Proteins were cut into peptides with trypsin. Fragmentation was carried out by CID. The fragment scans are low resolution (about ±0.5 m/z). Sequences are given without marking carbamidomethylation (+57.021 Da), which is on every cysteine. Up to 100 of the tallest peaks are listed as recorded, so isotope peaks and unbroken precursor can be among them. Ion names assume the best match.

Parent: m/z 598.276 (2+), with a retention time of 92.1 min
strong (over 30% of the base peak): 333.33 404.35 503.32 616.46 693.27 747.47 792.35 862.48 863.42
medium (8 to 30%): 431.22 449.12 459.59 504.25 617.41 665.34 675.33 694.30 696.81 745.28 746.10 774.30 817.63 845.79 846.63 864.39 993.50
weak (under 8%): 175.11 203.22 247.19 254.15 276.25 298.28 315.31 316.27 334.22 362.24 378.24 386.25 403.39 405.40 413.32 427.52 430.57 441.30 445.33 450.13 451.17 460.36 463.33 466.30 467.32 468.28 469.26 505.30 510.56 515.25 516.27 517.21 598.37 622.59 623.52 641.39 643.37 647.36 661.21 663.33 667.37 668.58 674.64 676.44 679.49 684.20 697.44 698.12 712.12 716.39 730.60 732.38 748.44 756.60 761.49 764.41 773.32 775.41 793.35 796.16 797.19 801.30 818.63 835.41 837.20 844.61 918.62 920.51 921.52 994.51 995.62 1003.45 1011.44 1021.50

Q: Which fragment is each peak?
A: {"276.25": "y2 +TR", "333.33": "y3 +G", "404.35": "y4 +A", "503.32": "y5 +V", "616.46": "y6 +I", "747.47": "y7 +M", "862.48": "y8 +D", "993.50": "y9 +M", "449.12": "b4", "693.27": "b6 +MI", "792.35": "b7 +V", "863.42": "b8 +A", "920.51": "b9 +G", "1021.50": "b10 +T", "386.25": "y4-H2O", "431.22": "b4-H2O", "675.33": "b6-H2O", "774.30": "b7-H2O", "1003.45": "b10-H2O", "665.34": "a6", "405.40": "y4 isotope", "450.13": "b4 isotope", "504.25": "y5 isotope", "617.41": "y6 isotope", "676.44": "b6-H2O isotope", "694.30": "b6 isotope", "748.44": "y7 isotope", "775.41": "b7-H2O isotope", "793.35": "b7 isotope", "864.39": "b8 isotope", "921.52": "b9 isotope", "994.51": "y9 isotope"}

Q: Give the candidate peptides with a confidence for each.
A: SDMDMIVAGTR
Confidence in the match: 99%
Alternatives: -

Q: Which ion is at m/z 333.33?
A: m/z 333.33 represents y3, namely the last 3 residues (GTR), charge 1+.

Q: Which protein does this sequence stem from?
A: Polyribonucleotide nucleotidyltransferase (pnp, Q6MMS2, Bdellovibrio bacteriovorus), residues 170 to 180.

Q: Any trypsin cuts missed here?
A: It has none.